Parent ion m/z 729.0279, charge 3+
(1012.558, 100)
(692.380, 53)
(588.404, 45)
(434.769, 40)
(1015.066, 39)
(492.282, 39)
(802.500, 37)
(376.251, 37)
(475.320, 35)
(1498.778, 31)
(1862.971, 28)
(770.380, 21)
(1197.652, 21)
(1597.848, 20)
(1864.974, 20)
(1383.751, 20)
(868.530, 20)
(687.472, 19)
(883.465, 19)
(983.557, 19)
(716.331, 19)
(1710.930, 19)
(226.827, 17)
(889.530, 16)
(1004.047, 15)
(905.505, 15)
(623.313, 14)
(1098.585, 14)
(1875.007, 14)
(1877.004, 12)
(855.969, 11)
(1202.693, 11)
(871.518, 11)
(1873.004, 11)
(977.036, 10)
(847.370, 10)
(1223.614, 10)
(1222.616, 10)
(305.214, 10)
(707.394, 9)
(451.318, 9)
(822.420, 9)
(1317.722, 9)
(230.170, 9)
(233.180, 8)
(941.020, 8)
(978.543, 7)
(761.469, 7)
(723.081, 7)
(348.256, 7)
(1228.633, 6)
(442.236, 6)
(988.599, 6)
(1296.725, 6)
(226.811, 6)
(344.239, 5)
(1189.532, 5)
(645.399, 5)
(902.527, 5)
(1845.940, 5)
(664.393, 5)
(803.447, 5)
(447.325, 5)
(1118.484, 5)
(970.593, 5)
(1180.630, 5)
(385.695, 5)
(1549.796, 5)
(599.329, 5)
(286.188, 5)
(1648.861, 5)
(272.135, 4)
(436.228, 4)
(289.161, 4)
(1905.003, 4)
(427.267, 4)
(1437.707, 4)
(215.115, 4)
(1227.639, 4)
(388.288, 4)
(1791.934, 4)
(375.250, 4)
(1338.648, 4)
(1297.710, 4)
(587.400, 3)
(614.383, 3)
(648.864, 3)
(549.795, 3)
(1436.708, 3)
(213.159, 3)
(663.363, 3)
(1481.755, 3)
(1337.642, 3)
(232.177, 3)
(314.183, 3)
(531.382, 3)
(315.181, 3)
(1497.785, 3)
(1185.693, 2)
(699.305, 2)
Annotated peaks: 289.161 = y2, 716.331 = y6, 847.370 = y7, 1118.484 = y10, 1189.532 = y11, 623.313 = b3, 770.380 = b4, 883.465 = b5, 272.135 = y2-17, 699.305 = y6-17, 978.543 = b6-18, 305.214 = cleaved tag
Proposed peptide: [TMTpro]-SC[Carbamidomethyl]AFLIADGVMPSNENR
Chance of being right: 90%
Modifications: a TMTpro tag on the N-terminus and carbamidomethylation on C2
Chemical formula: C86[13C]7H150N24[15N]2O30S2
Theoretical neutral mass: 2184.0628 Da
Cleavages seen: 8 of 16
Probably mixed in: [TMTpro]-AVLVDSVVDDK[TMTpro]FNR, 3+, precursor 729.09. Ions: 436.228 = y3, 475.320 = b2, 588.404 = b3, 687.472 = b4, 802.500 = b5, 868.530 = y4, 889.530 = b6, 983.557 = y5, 988.599 = b7, 1098.585 = y6, 1197.652 = y7, 1202.693 = b9, 1296.725 = y8, 1317.722 = b10, 1383.751 = y9, 1498.778 = y10, 1597.848 = y11, 1710.930 = y12

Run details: The peptides come from proteins digested with trypsin. Instrument = Orbitrap Fusion Lumos.